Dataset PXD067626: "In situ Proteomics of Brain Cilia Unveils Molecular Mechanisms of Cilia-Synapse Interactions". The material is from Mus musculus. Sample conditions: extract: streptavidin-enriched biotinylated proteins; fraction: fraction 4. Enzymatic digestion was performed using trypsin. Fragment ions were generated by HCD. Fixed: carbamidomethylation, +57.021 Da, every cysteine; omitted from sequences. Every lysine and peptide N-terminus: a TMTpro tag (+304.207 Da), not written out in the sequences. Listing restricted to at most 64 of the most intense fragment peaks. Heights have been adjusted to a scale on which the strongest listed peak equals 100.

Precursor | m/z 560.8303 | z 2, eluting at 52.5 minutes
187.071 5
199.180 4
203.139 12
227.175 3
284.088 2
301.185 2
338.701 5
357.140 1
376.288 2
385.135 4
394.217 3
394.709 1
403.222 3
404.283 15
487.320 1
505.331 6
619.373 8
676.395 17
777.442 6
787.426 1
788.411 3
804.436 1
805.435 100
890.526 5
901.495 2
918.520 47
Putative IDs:
  VTNGELLA - 0.99
Mods: only the fixed ones
Theoretical neutral mass: 1119.6460 Da
Protein: Endophilin-B2 (Sh3glb2, Q8R3V5)
Specificity: one end was not made by the enzyme
Peak annotations: internal-GE (187.071), internal-LL-CO (199.180), y2 (203.139), internal-LL (227.175), a1 (376.288), b1 (404.283), b2-H2O (487.320), b2 (505.331), b3 (619.373), b4 (676.395), a5 (777.442), b5-H2O (787.426), b5-NH3 (788.411), b5 (805.435), a6 (890.526), b6-NH3 (901.495), b6 (918.520)